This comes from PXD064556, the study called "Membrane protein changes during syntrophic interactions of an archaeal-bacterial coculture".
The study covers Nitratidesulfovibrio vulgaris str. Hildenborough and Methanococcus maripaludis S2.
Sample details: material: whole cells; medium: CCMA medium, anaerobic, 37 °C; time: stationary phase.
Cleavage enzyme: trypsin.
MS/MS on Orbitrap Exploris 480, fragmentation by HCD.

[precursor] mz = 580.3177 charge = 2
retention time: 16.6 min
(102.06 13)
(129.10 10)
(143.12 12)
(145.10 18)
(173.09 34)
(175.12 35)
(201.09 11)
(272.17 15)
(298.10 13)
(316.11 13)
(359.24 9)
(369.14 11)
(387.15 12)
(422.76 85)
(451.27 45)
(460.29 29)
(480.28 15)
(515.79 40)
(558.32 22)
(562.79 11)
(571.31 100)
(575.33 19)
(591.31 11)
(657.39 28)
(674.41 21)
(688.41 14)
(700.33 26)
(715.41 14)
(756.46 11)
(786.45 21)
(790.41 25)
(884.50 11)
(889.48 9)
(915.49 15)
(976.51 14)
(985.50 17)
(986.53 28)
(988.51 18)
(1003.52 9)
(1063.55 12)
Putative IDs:
1. EADAVVFRPR, probability 99%
PTMs: none
Elemental formula: C51H82N16O15
Calculated monoisotopic mass: 1158.6146 Da
Explained intensity: 57%
Protein match: Hydrogenase, putative (DVU_2400, Q729F1)
Protein's organism: Nitratidesulfovibrio vulgaris
Residues whose order the peaks leave open: V6-R8
Fragment assignments: 102.06 [a1]; 173.09 [a2]; 175.12 [y1]; 201.09 [b2]; 272.17 [y2]; 298.10 [b3-18]; 316.11 [b3]; 369.14 [b4-18]; 387.15 [b4]; 422.76 [y7^2]; 480.28 [y8^2]; 515.79 [y9^2]; 558.32 [y4-17]; 571.31 [parent-18^2]; 657.39 [y5-17]; 674.41 [y5]; 756.46 [y6-17]; 985.50 [b9]
Likely interfering peptide: TAAEANEIIAR [z=2] - 359.24 [y3]; 715.41 [y6]; 786.45 [y7]; 915.49 [y8]; 986.53 [y9]